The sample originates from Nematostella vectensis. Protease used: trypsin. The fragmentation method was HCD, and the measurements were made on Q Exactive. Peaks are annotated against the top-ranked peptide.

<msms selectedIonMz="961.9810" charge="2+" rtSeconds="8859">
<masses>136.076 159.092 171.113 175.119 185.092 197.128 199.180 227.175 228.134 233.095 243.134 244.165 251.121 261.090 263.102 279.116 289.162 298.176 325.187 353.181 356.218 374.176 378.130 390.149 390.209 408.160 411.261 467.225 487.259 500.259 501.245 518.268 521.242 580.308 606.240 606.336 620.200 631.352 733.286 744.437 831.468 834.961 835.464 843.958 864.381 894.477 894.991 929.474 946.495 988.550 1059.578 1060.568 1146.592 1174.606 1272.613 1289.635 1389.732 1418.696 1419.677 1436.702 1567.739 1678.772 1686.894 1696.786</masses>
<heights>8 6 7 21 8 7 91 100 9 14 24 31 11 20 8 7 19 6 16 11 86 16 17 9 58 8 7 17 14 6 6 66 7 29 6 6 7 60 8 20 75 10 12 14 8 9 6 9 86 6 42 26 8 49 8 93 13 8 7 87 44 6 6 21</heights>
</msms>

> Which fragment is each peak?
y1 +R: 175.119
y2 +N: 289.162
y3 +T: 390.209
y4 +Q: 518.268
y5 +L: 631.352
y6 +L: 744.437
y7 +S: 831.468
y8 +D: 946.495
y9 +L: 1059.578
y10 +D: 1174.606
y11 +D: 1289.635
y12 +F: 1436.702
y13 +M: 1567.739
y14 +E: 1696.786
b2 +LL: 227.175
b3 +E: 356.218
b4 +M: 487.259
b7 +FDD: 864.381
y4-H2O: 500.259
y4-NH3: 501.245
y8-NH3: 929.474
y11-NH3: 1272.613
y12-H2O: 1418.696
y12-NH3: 1419.677
y14-H2O: 1678.772
a2: 199.180
int. EM-CO: 233.095
int. LE: 243.134
int. MF-CO: 251.121
int. EM: 261.090
int. FD: 263.102
int. MF: 279.116
int. LEM: 374.176
int. FDD: 378.130
int. EMF-H2O: 390.149
int. EMF: 408.160
int. LEMF: 521.242

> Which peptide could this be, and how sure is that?
LLEMFDDLDSLLQTNR [99%]

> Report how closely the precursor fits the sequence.
From the calculated m/z, 961.9800, an error of +1.0 ppm follows.